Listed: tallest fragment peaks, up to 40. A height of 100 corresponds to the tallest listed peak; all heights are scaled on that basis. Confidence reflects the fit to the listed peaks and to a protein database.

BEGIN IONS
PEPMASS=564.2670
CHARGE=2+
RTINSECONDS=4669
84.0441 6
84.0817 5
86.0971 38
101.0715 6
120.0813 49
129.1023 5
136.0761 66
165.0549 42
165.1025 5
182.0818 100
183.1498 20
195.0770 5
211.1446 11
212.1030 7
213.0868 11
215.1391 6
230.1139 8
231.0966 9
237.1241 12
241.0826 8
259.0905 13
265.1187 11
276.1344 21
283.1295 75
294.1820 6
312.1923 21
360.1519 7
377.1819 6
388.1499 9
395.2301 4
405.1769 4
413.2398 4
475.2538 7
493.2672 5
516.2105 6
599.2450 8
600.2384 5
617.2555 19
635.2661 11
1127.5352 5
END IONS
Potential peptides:
1) EEFQTPITY: 99%
Chemical formula: C52H74N10O18
Theoretical neutral mass: 1126.5183 Da
Precursor mass error: +1.1 ppm
Share of listed intensity explained: 84%
Cleavages seen: 4 of 8
From protein: Transcription elongation factor 1 homolog (ELOF1, P60002)
Species: Homo sapiens
Observed mass: 1126.519 Da
Order not shown by the fragments: F3-T5, P6-I7
Marked peaks: y1 182.08, y2 283.13, immonium Y 136.08, immonium F 120.08, immonium L/I 86.10, int(TPI) 312.19, int(FQ) 276.13, int(PI-CO) 183.15, b5-H2O 617.26, b2 259.09, int(PI) 211.14, b5 635.27, y2-H2O 265.12, b3-H2O 388.15, a2 231.10, int(QT) 230.11, b2-H2O 241.08, y4-H2O 475.25, int(QT-H2O) 212.10, immonium Q 101.07, int(IT) 215.14, immonium E-H2O 84.04, int(FQT) 377.18, int(TPI-H2O) 294.18, b4-H2O 516.21, y4 493.27, precursor 1127.54, int(TPIT) 413.24, int(EFQ) 405.18

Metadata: Sample from Homo sapiens. Experimental condition: extract: MHC class I immunoprecipitated peptides. The experiment did not involve protease digestion of the sample. Data were collected on orbitrap.